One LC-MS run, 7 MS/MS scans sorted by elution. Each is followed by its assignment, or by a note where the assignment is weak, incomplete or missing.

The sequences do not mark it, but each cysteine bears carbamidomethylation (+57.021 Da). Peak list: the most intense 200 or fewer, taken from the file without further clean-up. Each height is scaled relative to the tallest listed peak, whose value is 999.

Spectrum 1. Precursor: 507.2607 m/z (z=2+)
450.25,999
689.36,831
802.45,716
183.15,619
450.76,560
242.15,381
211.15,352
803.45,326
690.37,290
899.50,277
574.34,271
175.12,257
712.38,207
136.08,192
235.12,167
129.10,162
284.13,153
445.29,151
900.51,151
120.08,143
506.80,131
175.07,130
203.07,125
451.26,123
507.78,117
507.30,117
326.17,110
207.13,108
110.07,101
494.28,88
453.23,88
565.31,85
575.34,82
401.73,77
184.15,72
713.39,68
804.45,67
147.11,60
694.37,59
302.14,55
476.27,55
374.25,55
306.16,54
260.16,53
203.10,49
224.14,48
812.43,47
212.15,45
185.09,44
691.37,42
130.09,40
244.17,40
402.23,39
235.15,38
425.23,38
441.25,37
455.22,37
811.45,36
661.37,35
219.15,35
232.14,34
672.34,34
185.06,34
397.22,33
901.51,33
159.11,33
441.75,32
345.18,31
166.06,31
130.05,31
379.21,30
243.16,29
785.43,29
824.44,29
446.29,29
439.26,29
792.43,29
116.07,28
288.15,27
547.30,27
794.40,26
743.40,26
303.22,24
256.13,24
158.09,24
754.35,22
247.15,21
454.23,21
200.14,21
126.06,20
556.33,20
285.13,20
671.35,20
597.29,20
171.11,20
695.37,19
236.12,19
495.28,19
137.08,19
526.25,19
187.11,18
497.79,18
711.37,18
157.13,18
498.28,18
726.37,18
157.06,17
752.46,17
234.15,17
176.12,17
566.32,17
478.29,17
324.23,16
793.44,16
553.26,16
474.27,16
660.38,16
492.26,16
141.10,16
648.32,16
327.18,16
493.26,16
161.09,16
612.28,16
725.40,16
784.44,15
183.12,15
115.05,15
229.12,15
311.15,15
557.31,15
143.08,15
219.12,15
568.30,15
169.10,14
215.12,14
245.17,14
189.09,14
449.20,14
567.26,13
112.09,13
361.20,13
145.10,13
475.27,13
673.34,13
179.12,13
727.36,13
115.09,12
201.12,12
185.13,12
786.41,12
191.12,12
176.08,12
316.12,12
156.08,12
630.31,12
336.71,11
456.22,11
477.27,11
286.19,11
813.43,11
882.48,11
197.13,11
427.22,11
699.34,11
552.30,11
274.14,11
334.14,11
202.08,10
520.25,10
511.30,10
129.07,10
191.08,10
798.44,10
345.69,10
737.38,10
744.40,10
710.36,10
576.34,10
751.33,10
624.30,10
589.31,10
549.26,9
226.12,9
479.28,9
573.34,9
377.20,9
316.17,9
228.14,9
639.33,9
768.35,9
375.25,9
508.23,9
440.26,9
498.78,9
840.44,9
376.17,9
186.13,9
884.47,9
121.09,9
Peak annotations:
* 147.11 = y1
* 260.16 = y2
* 397.22 = y3
* 494.28 = y4
* 565.31 = y5
* 712.38 = y6
* 811.45 = y7
* 203.07 = b2
* 302.14 = b3
* 449.20 = b4
* 520.25 = b5
* 129.10 = y1-H2O
* 130.09 = y1-NH3
* 242.15 = y2-H2O
* 379.21 = y3-H2O
* 476.27 = y4-H2O
* 185.06 = b2-H2O
* 284.13 = b3-H2O
* 175.07 = a2
* 274.14 = a3
* 110.07 = imm(H)
* 120.08 = imm(F)
* 121.09 = imm(F)+i
* 176.08 = a2+i
* 243.16 = y2-H2O+i
* 285.13 = b3-H2O+i
* 477.27 = y4-H2O+i
* 495.28 = y4+i
* 566.32 = y5+i
* 713.39 = y6+i
Leading candidate: DSVFAPHP(ox)K
Confidence: likely, 65%
Next best: DSVFAPH(ox)PK (unlikely, 10%); something unlisted (unlikely, 25%)

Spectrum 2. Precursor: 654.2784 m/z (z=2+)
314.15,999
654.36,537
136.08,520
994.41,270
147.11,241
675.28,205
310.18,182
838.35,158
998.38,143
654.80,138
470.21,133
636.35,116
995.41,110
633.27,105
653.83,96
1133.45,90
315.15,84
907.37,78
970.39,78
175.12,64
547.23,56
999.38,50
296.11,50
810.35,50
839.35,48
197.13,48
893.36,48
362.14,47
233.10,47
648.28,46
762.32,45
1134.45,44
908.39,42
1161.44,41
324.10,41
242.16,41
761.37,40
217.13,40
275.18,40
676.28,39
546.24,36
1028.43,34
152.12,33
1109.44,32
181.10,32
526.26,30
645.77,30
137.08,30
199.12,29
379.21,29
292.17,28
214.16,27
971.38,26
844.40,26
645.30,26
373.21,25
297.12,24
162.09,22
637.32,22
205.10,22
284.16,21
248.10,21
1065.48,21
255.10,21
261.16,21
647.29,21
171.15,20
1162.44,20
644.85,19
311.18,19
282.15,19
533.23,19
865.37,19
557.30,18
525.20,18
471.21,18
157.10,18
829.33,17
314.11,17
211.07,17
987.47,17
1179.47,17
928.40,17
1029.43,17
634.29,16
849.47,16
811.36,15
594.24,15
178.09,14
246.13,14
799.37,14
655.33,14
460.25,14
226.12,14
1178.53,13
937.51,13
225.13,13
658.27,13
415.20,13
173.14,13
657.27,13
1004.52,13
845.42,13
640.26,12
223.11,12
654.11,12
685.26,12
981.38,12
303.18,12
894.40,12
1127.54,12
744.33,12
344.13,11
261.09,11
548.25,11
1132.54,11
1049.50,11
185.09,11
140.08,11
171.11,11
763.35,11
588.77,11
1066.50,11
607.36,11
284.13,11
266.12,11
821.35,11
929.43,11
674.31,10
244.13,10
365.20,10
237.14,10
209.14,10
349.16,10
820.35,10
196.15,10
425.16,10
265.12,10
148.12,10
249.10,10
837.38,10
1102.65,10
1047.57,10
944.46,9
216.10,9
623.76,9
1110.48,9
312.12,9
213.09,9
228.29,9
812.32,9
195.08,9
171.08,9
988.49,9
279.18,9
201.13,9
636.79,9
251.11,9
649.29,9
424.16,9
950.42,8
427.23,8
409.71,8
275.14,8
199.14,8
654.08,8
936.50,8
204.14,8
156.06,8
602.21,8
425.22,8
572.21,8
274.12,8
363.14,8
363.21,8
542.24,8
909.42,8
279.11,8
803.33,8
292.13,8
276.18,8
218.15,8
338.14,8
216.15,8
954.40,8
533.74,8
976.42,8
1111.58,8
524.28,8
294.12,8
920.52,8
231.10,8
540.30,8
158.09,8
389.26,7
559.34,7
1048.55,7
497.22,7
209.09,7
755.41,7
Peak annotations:
* 147.11 = y1
* 310.18 = y2
* 470.21 = y3
* 633.27 = y4
* 762.32 = y5
* 893.36 = y6
* 994.41 = y7
* 415.20 = b3
* 546.24 = b4
* 675.28 = b5
* 338.14 = b5^2
* 838.35 = b6
* 998.38 = b7
* 1161.44 = b8
* 292.17 = y2-H2O
* 657.27 = b5-H2O
* 658.27 = b5-NH3
* 820.35 = b6-H2O
* 970.39 = a7
* 645.77 = precursor-NH3^2
* 205.10 = internal TM-CO
* 216.10 = internal NT
* 233.10 = internal TM
* 261.09 = internal ME
* 296.11 = internal YC-CO
* 324.10 = internal YC
* 344.13 = internal TME-H2O
* 362.14 = internal TME
* 525.20 = internal TMEY
* 136.08 = imm(Y)
* 137.08 = imm(Y)+i
* 148.12 = y1+i
* 311.18 = y2+i
* 363.14 = internal TME+i
* 471.21 = y3+i
* 676.28 = b5+i
* 821.35 = b6-H2O+i
* 839.35 = b6+i
* 971.38 = a7+i
* 995.41 = y7+i
* 999.38 = b7+i
* 1162.44 = b8+i
Leading candidate: (carb)-RNTMEYCYK
Confidence: likely, 70%
Next best: something unlisted (unlikely, 30%)

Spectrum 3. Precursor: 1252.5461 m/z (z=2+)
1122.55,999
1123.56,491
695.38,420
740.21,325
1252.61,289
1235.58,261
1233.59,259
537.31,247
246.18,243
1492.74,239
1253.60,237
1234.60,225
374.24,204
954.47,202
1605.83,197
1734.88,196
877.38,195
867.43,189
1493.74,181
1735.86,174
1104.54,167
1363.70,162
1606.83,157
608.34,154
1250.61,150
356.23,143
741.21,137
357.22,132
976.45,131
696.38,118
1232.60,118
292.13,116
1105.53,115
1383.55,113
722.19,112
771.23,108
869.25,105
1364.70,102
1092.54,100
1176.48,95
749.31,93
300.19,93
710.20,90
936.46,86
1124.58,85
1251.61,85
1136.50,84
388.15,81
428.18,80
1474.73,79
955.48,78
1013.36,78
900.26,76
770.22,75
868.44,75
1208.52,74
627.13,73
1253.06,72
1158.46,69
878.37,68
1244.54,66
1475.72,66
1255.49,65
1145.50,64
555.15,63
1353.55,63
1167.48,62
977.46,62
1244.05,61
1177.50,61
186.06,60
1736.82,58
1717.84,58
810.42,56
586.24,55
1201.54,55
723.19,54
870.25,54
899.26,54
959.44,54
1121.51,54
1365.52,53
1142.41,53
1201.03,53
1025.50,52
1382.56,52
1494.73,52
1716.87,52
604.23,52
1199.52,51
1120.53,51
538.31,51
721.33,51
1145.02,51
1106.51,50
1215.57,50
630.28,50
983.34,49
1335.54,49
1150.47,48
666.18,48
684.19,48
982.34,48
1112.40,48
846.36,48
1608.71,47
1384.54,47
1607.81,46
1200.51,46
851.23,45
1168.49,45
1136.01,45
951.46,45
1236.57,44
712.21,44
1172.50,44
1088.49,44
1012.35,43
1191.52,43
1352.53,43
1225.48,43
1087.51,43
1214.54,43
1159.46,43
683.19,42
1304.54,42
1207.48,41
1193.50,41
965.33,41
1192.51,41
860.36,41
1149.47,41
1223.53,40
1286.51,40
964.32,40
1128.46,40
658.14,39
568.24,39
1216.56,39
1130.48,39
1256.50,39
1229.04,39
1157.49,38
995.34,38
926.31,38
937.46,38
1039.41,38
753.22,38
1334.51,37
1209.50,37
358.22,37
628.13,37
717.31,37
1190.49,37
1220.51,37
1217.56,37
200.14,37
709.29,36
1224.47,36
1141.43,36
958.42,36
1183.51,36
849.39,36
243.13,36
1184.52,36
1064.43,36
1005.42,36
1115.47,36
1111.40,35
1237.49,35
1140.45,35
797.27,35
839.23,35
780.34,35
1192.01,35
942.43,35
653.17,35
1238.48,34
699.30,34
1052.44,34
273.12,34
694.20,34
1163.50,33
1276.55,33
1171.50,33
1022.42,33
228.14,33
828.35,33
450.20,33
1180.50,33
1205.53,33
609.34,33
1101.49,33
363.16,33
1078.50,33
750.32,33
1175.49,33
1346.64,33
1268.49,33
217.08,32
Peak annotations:
* 246.18 = y2
* 374.24 = y3
* 537.31 = y4
* 608.34 = y5
* 695.38 = y6
* 810.42 = y7
* 867.43 = y8
* 954.47 = y9
* 1025.50 = y10
* 1122.55 = y11
* 1250.61 = y12
* 1363.70 = y13
* 1492.74 = y14
* 1605.83 = y15
* 1734.88 = y16
* 770.22 = b7
* 899.26 = b8
* 1012.35 = b9
* 1382.56 = b12
* 356.23 = y3-H2O
* 357.22 = y3-NH3
* 936.46 = y9-H2O
* 1104.54 = y11-H2O
* 1232.60 = y12-H2O
* 1233.59 = y12-NH3
* 1474.73 = y14-H2O
* 1716.87 = y16-H2O
* 1717.84 = y16-NH3
* 1365.52 = b12-NH3
* 1244.05 = precursor-NH3^2
* 200.14 = internal QV-CO
* 228.14 = internal QV
* 243.13 = internal LE
* 273.12 = internal SGQ
* 292.13 = internal YQ
* 388.15 = internal SGQD
* 428.18 = internal PASGD
* 450.20 = internal SAYQ
* 358.22 = y3-NH3+i
* 538.31 = y4+i
* 609.34 = y5+i
* 696.38 = y6+i
* 937.46 = y9-H2O+i
* 955.48 = y9+i
* 1123.56 = y11+i
* 1234.60 = y12-NH3+i
* 1251.61 = y12+i
* 1364.70 = y13+i
* 1493.74 = y14+i
* 1606.83 = y15+i
Leading candidate: SESGQDLEIEIQPASGDSAYQVK + an iron(III) ion in place of three protons (+52.911 Da) (site open)
Confidence: probable, 90%
Next best: none in contention

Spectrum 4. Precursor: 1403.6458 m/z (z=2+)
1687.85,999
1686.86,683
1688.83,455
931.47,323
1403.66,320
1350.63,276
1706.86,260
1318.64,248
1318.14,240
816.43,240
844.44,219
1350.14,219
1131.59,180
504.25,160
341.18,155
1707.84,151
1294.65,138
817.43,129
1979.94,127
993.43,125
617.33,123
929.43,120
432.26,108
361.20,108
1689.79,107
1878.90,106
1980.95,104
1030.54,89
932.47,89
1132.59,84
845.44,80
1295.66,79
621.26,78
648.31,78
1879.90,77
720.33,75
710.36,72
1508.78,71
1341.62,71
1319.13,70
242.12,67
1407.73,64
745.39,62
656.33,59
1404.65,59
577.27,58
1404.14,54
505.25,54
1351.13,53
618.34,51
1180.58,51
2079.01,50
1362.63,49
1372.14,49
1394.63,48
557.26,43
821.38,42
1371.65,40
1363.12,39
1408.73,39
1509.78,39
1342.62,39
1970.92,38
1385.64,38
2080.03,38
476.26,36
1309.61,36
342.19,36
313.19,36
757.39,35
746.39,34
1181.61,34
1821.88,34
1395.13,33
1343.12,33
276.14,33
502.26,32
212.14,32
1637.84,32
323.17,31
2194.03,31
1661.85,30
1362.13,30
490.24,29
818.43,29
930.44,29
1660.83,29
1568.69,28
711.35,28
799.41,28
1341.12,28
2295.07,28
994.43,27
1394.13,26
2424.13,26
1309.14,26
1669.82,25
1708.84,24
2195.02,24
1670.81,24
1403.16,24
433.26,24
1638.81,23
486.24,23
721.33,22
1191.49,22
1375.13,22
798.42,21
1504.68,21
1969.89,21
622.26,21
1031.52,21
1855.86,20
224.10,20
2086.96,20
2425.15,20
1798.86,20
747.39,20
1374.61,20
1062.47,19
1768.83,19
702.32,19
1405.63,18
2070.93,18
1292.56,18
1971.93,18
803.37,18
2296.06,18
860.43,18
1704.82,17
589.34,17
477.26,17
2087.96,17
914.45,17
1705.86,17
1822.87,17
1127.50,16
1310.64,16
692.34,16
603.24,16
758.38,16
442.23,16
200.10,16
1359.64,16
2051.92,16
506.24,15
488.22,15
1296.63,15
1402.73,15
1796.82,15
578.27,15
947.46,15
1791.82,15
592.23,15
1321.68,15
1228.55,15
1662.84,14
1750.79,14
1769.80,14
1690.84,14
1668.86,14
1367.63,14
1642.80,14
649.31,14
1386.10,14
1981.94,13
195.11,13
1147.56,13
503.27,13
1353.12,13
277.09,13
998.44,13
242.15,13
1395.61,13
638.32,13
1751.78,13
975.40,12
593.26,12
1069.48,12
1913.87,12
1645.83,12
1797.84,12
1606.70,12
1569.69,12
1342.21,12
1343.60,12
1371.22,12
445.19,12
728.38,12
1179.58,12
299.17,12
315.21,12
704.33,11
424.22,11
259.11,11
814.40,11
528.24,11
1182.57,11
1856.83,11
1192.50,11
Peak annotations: none made
Leading candidate: none found

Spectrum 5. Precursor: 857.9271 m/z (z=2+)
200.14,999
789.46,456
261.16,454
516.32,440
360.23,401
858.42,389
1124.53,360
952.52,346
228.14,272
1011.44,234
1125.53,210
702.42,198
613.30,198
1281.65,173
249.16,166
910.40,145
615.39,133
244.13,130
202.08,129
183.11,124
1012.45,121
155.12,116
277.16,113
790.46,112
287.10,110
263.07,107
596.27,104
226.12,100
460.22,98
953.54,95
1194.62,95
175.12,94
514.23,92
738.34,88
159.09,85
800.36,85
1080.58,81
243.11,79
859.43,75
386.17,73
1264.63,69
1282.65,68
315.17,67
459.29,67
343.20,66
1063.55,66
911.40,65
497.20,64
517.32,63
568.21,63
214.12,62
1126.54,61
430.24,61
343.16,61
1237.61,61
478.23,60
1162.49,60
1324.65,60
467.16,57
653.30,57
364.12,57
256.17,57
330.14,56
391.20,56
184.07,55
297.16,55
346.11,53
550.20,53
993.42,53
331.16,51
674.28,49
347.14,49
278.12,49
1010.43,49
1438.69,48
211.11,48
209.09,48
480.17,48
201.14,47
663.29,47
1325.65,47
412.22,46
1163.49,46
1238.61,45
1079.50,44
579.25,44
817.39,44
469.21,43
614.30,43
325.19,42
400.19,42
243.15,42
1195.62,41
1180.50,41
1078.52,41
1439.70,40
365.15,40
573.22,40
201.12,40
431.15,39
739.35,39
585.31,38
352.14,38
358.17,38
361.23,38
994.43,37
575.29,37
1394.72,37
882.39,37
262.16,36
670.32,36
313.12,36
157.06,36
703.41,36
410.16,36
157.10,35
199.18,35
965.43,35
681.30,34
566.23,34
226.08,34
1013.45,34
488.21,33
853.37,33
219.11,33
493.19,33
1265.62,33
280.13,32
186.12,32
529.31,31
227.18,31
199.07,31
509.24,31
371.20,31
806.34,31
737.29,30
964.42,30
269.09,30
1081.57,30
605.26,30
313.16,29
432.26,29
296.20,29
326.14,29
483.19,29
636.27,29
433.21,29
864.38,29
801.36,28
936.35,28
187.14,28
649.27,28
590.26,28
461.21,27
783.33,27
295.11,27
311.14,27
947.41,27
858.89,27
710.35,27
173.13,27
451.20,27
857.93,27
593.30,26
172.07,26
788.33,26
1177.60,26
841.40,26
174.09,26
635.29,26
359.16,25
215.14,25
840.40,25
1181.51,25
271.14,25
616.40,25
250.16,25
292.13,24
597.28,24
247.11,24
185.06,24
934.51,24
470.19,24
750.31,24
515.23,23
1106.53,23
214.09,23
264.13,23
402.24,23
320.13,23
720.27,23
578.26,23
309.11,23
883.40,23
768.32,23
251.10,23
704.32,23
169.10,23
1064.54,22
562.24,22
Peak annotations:
* 175.12 = y1
* 575.29 = y5
* 738.34 = y6
* 853.37 = y7
* 910.40 = y8
* 1011.44 = y9
* 1124.53 = y10
* 1237.61 = y11
* 1324.65 = y12
* 1438.69 = y13
* 277.16 = b2
* 391.20 = b3
* 478.23 = b4
* 1106.53 = y10-H2O
* 460.22 = b4-H2O
* 249.16 = a2
* 250.16 = a2+i
* 739.35 = y6+i
* 911.40 = y8+i
* 1012.45 = y9+i
* 1013.45 = y9+2i
* 1125.53 = y10+i
* 1126.54 = y10+2i
* 1238.61 = y11+i
* 1325.65 = y12+i
* 1439.70 = y13+i
Leading candidate: LYNSILTGDYDS(fo)AVR
Confidence: probable, 85%
Next best: something unlisted (unlikely, 15%)
Modifications: formylation on S12
Calculated monoisotopic mass: 1713.8210 Da
Precursor error: +10.9 ppm

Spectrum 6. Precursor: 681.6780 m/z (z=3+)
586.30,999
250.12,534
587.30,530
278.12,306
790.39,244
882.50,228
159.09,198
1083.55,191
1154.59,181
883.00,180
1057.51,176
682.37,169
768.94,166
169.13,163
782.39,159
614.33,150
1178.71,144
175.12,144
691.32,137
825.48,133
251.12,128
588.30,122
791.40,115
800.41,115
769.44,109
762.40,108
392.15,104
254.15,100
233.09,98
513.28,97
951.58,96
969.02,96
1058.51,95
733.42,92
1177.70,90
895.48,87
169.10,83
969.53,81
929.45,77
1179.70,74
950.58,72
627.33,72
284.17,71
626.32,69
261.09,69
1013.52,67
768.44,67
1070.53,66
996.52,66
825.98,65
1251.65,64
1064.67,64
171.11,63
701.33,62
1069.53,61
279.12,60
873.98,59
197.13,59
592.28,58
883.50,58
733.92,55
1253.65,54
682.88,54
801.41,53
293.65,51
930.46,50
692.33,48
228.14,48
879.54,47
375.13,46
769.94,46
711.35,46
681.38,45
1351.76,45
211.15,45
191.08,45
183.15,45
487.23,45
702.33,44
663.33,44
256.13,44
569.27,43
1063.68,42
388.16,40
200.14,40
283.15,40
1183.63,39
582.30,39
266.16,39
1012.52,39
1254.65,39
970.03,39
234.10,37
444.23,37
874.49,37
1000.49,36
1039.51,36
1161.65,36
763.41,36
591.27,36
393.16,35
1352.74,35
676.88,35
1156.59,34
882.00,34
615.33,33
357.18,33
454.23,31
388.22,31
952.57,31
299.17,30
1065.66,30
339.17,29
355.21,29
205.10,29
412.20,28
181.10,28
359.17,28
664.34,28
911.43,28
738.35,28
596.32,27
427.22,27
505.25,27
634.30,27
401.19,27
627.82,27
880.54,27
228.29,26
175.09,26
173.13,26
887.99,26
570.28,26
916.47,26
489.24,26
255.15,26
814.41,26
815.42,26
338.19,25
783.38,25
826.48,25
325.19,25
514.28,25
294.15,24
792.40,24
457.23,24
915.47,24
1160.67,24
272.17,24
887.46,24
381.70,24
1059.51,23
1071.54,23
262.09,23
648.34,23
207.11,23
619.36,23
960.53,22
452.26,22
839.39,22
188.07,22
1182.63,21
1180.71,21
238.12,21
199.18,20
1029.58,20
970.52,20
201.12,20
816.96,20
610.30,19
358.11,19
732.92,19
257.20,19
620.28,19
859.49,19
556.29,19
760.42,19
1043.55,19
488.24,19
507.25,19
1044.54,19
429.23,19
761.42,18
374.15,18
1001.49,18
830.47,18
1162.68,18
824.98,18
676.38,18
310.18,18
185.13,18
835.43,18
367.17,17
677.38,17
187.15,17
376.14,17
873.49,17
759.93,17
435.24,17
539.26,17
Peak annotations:
* 284.17 = y2
* 355.21 = y3
* 513.28 = y5
* 614.33 = y6
* 800.41 = y7
* 929.45 = y8
* 1000.49 = y9
* 1057.51 = y10
* 1156.59 = y11
* 1253.65 = y12
* 627.33 = y12^2
* 171.11 = b2
* 487.23 = b4
* 634.30 = b5
* 691.32 = b6
* 790.39 = b7
* 444.23 = b8^2
* 266.16 = y2-H2O
* 338.19 = y3-NH3
* 596.32 = y6-H2O
* 783.38 = y7-NH3
* 1039.51 = y10-H2O
* 663.33 = a6
* 762.40 = a7
* 228.14 = internal VGA
* 254.15 = internal GVP
* 325.19 = internal PVGA
* 357.18 = internal VGAE
* 367.17 = internal GTAH
* 388.16 = internal AYH(ox)
* 454.23 = internal PVGAE
* 159.09 = imm(W)
* 488.24 = b4+i
* 514.28 = y5+i
* 615.33 = y6+i
* 627.82 = y12^2+i
* 692.33 = b6+i
* 763.41 = a7+i
* 791.40 = b7+i
* 792.40 = b7+2i
* 801.41 = y7+i
* 930.46 = y8+i
* 1001.49 = y9+i
* 1058.51 = y10+i
* 1059.51 = y10+2i
* 1254.65 = y12+i
Leading candidate: VAYH(ox)FGVPVGAEWTGTAHK
Confidence: likely, 75%
Next best: something unlisted (unlikely, 25%)

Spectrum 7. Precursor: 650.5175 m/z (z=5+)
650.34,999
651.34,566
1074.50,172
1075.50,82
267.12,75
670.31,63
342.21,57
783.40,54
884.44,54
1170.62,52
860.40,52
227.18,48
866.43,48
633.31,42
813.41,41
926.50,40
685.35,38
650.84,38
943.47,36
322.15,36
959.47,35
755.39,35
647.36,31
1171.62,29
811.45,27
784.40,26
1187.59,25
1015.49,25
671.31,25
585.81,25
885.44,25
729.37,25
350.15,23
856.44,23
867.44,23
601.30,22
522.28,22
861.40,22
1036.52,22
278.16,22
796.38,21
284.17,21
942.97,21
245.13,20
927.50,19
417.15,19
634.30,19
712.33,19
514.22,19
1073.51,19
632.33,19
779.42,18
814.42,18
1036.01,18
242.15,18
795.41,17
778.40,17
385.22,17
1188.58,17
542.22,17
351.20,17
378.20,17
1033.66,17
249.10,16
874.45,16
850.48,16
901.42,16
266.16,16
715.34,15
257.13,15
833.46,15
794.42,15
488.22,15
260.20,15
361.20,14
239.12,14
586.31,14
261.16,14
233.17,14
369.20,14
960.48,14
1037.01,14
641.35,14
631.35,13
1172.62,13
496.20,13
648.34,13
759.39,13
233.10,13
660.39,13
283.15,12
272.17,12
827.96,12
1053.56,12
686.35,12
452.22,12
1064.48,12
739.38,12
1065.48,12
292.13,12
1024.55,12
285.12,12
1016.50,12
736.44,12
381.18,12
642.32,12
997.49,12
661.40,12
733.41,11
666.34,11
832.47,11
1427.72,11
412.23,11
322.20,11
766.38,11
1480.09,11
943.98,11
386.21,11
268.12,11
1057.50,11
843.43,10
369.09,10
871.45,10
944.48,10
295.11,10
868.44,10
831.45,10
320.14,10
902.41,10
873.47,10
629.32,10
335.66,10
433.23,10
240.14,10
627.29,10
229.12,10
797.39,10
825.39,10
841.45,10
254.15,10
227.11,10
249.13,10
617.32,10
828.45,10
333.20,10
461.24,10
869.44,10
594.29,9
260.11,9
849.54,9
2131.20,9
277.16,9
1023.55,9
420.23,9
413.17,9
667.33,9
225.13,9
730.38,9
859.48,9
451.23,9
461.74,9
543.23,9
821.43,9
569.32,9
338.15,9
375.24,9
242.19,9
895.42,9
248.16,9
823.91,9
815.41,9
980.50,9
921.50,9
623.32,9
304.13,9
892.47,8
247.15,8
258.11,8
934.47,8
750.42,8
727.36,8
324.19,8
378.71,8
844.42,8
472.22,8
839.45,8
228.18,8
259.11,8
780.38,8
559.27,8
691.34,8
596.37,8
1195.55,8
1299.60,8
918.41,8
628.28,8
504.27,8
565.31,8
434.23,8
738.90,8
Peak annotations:
* 284.17 = y2
* 385.22 = y3
* 522.28 = y4
* 685.35 = y5
* 229.12 = y5^3
* 813.41 = y6
* 926.50 = y7
* 1170.62 = y9
* 585.81 = y9^2
* 1427.72 = y11
* 778.40 = y12^2
* 827.96 = y13^2
* 942.97 = y15^2
* 1036.01 = y16^2
* 242.19 = b2
* 670.31 = b6
* 335.66 = b6^2
* 783.40 = b7
* 884.44 = b8
* 1015.49 = b9
* 266.16 = y2-H2O
* 504.27 = y4-H2O
* 667.33 = y5-H2O
* 795.41 = y6-H2O
* 796.38 = y6-NH3
* 934.47 = y15-NH3^2
* 766.38 = b7-NH3
* 866.43 = b8-H2O
* 997.49 = b9-H2O
* 856.44 = a8
* 417.15 = internal WDD
* 586.31 = y9^2+i
* 671.31 = b6+i
* 686.35 = y5+i
* 784.40 = b7+i
* 814.42 = y6+i
* 867.44 = b8-H2O+i
* 868.44 = b8-H2O+2i
* 885.44 = b8+i
* 927.50 = y7+i
* 943.47 = y15^2+i
* 943.98 = y15^2+2i
* 944.48 = y15^2+3i
* 1036.52 = y16^2+i
* 1037.01 = y16^2+2i
* 1171.62 = y9+i
* 1172.62 = y9+2i
Leading candidate: KITD(-h2o)DDLTMYWDDVKEQPFLQYHTHK
Confidence: unlikely, 25%
Next best: KITDD(-h2o)DLTMYWDDVKEQPFLQYHTHK (unlikely, 25%); KITDDD(-h2o)LTMYWDDVKEQPFLQYHTHK (unlikely, 25%); KIT(-h2o)DDDLTMYWDDVKEQPFLQYHTHK (unlikely, 15%)

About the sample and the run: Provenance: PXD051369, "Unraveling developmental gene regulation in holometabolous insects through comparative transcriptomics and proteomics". The sample originates from Bombyx mori. Recorded for this sample: material: whole animal; time: egg, freshly laid (white); stage: egg. The protein sample was treated with trypsin for digestion. Tandem mass spectra were obtained on Orbitrap Exploris 480 by means of HCD fragmentation.